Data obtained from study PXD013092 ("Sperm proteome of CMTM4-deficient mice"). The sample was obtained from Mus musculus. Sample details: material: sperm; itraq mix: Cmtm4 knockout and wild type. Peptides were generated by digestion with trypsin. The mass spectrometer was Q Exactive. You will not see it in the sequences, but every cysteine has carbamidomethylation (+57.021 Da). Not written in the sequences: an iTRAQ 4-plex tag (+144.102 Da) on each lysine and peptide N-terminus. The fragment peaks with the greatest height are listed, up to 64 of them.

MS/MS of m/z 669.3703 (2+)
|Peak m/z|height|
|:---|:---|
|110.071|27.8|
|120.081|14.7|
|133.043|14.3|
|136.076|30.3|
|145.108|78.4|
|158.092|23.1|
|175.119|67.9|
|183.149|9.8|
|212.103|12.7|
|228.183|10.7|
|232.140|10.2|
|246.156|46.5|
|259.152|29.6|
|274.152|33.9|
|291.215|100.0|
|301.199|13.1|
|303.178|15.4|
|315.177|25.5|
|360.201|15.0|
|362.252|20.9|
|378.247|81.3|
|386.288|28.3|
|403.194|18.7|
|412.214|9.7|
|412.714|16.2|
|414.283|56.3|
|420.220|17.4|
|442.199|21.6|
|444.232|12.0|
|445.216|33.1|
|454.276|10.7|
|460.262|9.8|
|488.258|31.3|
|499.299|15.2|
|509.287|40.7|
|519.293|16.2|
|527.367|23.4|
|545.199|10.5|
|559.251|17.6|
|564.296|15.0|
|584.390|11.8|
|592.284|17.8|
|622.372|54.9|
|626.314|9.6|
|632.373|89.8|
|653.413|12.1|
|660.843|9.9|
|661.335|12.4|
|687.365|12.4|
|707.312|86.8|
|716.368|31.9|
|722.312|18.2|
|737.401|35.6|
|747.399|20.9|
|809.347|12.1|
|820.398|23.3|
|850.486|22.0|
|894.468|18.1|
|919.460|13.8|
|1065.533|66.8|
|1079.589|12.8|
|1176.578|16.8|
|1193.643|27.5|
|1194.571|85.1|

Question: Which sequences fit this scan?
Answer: NTQLDLMSK
Confidence: 0.99

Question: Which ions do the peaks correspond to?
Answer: 291.215 = y(1), 378.247 = y(2), 509.287 = y(3), 622.372 = y(4), 737.401 = y(5), 850.486 = y(6), 1079.589 = y(8), 259.152 = b(1), 360.201 = b(2), 488.258 = b(3), 716.368 = b(5), 303.178 = y(4)-NH3^2+, 460.262 = a(3), 145.108 = cleaved tag

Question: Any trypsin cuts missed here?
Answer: The peptide contains none.